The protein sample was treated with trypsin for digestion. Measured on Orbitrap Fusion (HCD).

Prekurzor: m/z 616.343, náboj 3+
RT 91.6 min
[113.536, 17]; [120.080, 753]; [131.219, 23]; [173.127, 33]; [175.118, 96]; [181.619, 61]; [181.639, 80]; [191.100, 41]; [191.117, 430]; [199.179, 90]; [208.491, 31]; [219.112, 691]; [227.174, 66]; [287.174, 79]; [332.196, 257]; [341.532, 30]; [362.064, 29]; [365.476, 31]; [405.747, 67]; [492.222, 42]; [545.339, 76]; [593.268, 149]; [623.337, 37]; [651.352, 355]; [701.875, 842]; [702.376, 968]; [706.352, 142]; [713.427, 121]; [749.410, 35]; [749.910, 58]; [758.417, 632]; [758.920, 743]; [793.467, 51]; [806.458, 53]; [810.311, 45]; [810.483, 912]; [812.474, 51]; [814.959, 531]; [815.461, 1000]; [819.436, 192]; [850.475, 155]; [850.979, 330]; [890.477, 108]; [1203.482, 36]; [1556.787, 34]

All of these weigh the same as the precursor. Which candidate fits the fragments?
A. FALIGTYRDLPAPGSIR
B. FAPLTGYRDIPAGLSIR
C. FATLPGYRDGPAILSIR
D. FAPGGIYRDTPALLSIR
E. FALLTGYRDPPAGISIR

Result: E, FALLTGYRDPPAGISIR. Looking at matched b and y ions, we get 9 for A, 6 for B, 4 for C, 5 for D and 12 for E.

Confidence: 0.99
Peak assignments:
815.461: y(15)++ isotope
702.376: y(13)++ isotope
810.483: y(8)
701.875: y(13)++
120.080: Imm-F
758.920: y(14)++ isotope
219.112: b(2)
758.417: y(14)++
814.959: y(15)++
191.117: a(2)
651.352: y(12)++
332.196: b(3)
850.475: y(16)++
713.427: y(7)
175.118: y(1)
199.179: int. LL-CO
545.339: y(5)
405.747: y(8)++
227.174: int. LL
749.910: y(14)-NH3++
492.222: int. GYRD
749.410: y(14)-H2O++